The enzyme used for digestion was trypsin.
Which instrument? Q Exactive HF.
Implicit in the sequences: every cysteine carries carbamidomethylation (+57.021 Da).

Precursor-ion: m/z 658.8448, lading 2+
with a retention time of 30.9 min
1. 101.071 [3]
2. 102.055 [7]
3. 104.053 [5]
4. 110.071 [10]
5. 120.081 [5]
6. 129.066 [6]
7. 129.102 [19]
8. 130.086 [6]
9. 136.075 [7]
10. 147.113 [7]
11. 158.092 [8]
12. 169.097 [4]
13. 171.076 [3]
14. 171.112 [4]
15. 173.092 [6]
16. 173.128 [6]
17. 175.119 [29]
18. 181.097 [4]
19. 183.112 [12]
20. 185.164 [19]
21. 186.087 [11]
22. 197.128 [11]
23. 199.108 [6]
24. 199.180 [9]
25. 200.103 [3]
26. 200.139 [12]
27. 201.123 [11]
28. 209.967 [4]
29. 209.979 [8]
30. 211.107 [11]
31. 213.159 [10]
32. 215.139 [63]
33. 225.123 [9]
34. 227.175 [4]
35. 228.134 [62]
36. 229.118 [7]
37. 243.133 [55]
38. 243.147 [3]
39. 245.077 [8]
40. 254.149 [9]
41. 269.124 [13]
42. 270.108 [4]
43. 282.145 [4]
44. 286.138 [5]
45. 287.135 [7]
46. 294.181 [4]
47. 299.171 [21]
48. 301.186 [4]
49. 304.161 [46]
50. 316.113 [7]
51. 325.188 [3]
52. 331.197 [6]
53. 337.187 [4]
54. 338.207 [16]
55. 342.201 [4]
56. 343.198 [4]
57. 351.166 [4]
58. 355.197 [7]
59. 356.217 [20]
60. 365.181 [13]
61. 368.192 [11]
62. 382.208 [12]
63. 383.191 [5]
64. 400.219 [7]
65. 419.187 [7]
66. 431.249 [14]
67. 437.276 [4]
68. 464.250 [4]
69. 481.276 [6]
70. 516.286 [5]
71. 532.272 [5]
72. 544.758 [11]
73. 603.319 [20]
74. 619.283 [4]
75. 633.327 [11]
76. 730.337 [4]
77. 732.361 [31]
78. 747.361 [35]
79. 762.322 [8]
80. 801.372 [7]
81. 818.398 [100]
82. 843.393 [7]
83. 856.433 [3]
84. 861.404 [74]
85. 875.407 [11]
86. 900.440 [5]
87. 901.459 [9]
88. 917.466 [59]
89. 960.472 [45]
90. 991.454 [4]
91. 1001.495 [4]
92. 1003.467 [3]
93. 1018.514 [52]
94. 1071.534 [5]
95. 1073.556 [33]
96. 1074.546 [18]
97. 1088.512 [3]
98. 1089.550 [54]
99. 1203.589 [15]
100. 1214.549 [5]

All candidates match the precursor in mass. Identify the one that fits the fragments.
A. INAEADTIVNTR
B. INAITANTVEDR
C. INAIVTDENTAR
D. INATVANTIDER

Answer: D (INATVANTIDER).

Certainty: almost certain, 99%
Interpreted peaks:
102.055	immonium E
158.092	y1-NH3
171.112	internal VA
173.092	internal AT
173.128	internal TV-CO
175.119	y1
183.112	internal TV-H2O
186.087	internal NA
197.128	internal TI-H2O
200.139	a2
201.123	internal TV
211.107	b2-NH3
215.139	internal TI
228.134	b2
229.118	internal ID
245.077	internal DE
282.145	b3-NH3
287.135	y2-NH3
299.171	b3
304.161	y2
343.198	internal ATVA
365.181	y6-H2O 2+
382.208	b4-H2O
383.191	b4-NH3
400.219	b4
419.187	y3
481.276	b5-H2O
532.272	y4
730.337	y6-NH3
747.361	y6
801.372	y7-NH3
818.398	y7
900.440	y8-NH3
917.466	y8
1001.495	y9-NH3
1018.514	y9
1071.534	y10-H2O
1089.550	y10
1203.589	y11